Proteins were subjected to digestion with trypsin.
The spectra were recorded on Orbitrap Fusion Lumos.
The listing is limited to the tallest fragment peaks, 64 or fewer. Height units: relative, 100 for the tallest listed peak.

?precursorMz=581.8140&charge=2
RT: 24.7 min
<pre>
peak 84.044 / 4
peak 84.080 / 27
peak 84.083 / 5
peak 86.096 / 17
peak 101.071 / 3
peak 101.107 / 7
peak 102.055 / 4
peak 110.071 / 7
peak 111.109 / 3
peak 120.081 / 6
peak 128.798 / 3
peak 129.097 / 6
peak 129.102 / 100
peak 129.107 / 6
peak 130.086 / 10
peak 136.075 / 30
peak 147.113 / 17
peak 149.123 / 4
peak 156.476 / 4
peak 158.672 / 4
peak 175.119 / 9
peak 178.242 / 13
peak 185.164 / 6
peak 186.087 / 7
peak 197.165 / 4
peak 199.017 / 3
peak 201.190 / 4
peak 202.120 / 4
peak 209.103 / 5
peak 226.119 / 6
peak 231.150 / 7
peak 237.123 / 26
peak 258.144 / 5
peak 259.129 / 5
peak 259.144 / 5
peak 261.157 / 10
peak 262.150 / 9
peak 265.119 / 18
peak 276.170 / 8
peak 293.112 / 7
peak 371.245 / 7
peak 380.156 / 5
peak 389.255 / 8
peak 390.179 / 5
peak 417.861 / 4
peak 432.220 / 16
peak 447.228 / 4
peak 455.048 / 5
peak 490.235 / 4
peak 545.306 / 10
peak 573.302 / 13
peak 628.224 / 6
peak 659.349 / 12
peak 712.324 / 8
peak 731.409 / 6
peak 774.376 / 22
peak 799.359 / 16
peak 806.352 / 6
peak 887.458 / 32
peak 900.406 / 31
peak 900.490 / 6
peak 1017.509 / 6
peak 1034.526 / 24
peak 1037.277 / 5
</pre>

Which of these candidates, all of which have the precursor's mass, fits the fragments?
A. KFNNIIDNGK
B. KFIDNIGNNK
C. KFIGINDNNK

The answer is B, KFIDNIGNNK. Matched fragment ions of the b and y series: 4 for A, 11 for B and 8 for C.

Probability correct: 99%
What each peak is: imm K-NH3 = 84.080 | imm L/I = 86.096 | a1 = 101.107 | imm F = 120.081 | y1-H2O = 129.102 | y1-NH3 = 130.086 | y1 = 147.113 | b2-NH3 = 259.144 | y2 = 261.157 | b2 = 276.170 | b3-H2O = 371.245 | b3 = 389.255 | y4 = 432.220 | y5 = 545.306 | p-NH3^2+ = 573.302 | y6 = 659.349 | b6 = 731.409 | y7 = 774.376 | y8 = 887.458 | y9-NH3 = 1017.509 | y9 = 1034.526